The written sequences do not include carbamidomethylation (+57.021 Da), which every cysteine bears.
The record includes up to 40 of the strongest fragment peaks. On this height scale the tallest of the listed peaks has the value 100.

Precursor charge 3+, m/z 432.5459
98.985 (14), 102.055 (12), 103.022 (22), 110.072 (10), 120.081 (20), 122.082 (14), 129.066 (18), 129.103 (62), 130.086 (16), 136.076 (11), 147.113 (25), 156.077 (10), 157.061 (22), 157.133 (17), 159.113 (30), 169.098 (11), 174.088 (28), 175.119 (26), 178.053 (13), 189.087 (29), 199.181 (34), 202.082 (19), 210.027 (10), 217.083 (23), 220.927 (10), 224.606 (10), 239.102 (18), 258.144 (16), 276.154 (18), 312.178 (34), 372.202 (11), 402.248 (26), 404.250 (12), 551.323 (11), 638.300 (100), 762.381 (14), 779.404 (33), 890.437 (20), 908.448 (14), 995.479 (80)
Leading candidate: NSVSENNFKEK
P(correct): 99%
Mass error: +0.4 ppm; Backbone bonds with an ion: 8 of 10; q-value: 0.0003; Organism: Saccharomyces cerevisiae
Peaks accounted for: [(102.055, "E immonium"), (120.081, "F immonium"), (129.103, "y1-H2O"), (130.086, "y1-NH3"), (147.113, "y1"), (174.088, "a2"), (202.082, "b2"), (258.144, "y2-H2O"), (276.154, "y2"), (404.250, "y3"), (551.323, "y4"), (762.381, "y6-NH3"), (779.404, "y6"), (890.437, "y7-H2O"), (908.448, "y7"), (995.479, "y8")]

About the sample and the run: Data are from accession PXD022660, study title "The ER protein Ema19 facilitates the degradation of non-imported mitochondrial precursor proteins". Species listed for the study: Chlamydomonas reinhardtii and Saccharomyces cerevisiae. The protease used was trypsin. The peptides were measured on Q Exactive HF. Peaks come from MaxQuant's processed lists, in which most multiply charged fragments are given as 1+.